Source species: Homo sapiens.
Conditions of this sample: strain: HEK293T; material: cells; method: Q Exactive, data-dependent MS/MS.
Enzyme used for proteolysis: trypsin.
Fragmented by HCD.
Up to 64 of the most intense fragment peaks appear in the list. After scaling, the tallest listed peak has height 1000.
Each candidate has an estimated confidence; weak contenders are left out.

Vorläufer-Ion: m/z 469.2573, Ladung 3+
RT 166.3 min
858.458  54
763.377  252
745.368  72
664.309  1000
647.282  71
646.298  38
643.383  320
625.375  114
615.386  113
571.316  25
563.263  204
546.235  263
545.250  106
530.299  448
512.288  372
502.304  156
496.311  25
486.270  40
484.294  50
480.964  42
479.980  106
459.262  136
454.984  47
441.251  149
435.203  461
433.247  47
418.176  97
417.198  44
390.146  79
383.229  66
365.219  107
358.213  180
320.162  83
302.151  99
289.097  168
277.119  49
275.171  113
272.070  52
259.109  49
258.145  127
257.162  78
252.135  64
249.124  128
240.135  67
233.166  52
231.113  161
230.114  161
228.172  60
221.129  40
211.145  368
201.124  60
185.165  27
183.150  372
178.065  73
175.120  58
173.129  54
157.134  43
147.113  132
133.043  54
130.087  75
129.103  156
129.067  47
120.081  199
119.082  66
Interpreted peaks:
147.113: y1 +K
275.171: y2 +Q
435.203: y3 +C[Carbamidomethyl]
563.263: y4 +Q
664.309: y5 +T
763.377: y6 +V
211.145: b2 +PL
358.213: b3 +F
459.262: b4 +T
530.299: b5 +A
643.383: b6 +L
129.103: y1-H2O
130.087: y1-NH3
257.162: y2-H2O
258.145: y2-NH3
418.176: y3-NH3
545.250: y4-H2O
546.235: y4-NH3
646.298: y5-H2O
647.282: y5-NH3
745.368: y6-H2O
858.458: y7-H2O
441.251: b4-H2O
512.288: b5-H2O
625.375: b6-H2O
183.150: a2
502.304: a5
615.386: a6
173.129: VT-CO internal
201.124: VT internal
221.129: FT-CO internal
230.114: TQ internal
231.113: FT-H2O internal
249.124: FT internal
289.097: QC[Carbamidomethyl] internal
302.151: FTA-H2O internal
320.162: FTA internal
390.146: TQC[Carbamidomethyl] internal
433.247: LFTA internal
120.081: immonium F
133.043: immonium C(cam)
Candidate peptides:
1) PLFTALVTQC[Carbamidomethyl]QK | 99%
Mods: carbamidomethylation on C10
Molecular formula: C63H104N16O18S
Share of listed intensity explained: 85%
Source protein: NAD(P)H-hydrate epimerase (NAXE, Q8NCW5)
Protein positions: 149-160
Species: Homo sapiens
Residues the ladder does not order: P1-L2